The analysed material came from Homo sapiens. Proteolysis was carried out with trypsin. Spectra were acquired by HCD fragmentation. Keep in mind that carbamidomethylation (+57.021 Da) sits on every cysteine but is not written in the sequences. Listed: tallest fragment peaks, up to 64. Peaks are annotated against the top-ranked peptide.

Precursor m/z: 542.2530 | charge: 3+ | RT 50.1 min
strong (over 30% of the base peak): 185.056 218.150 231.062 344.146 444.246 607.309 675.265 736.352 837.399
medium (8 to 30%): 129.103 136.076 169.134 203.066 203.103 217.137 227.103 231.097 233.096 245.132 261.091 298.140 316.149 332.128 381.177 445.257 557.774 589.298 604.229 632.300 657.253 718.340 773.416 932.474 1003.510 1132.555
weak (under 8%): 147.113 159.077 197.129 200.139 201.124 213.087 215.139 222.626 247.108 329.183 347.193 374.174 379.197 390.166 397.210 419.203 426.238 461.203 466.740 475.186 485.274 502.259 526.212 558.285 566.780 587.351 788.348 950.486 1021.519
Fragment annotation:
mz,ion
147.113,y1 +K
218.150,y2 +A
347.193,y3 +E
444.246,y4 +P
222.626,y4²⁺
607.309,y5 +Y
736.352,y6 +E
837.399,y7 +T
419.203,y7²⁺
950.486,y8 +L
1021.519,y9 +A
231.062,b2 +DD
344.146,b3 +L
475.186,b4 +M
604.229,b5 +E
675.265,b6 +A
788.348,b7 +L
129.103,y1-H2O
200.139,y2-H2O
201.124,y2-NH3
329.183,y3-H2O
426.238,y4-H2O
589.298,y5-H2O
718.340,y6-H2O
932.474,y8-H2O
466.740,y8-H2O²⁺
1003.510,y9-H2O
502.259,y9-H2O²⁺
1132.555,y10-H2O
566.780,y10-H2O²⁺
632.300,y11-H2O²⁺
657.253,b6-H2O
203.066,a2
316.149,a3
197.129,internal LT-H2O
203.103,internal TE-CO
213.087,internal TE-H2O
215.139,internal LT
217.137,internal LM-CO
227.103,internal PE
231.097,internal TE
233.096,internal ME-CO
245.132,internal LM
261.091,internal ME
298.140,internal PEA
332.128,internal MEA
374.174,internal LME
390.166,internal EYP
461.203,internal YPEA
136.076,imm(Y)
Rank 1: DDLMEALTEYPEAK, high, 99%
Mods: none
Chemical formula: C70H109N15O27S
Theoretical neutral mass: 1623.7338 Da
Share of listed intensity explained: 85%
Cleavages seen: 12 of 13
Protein match: Cyclic nucleotide-gated channel alpha-3 (CNGA3, Q16281)
Location: 582-595
Protein's organism: Homo sapiens
Measured neutral mass: 1623.737 Da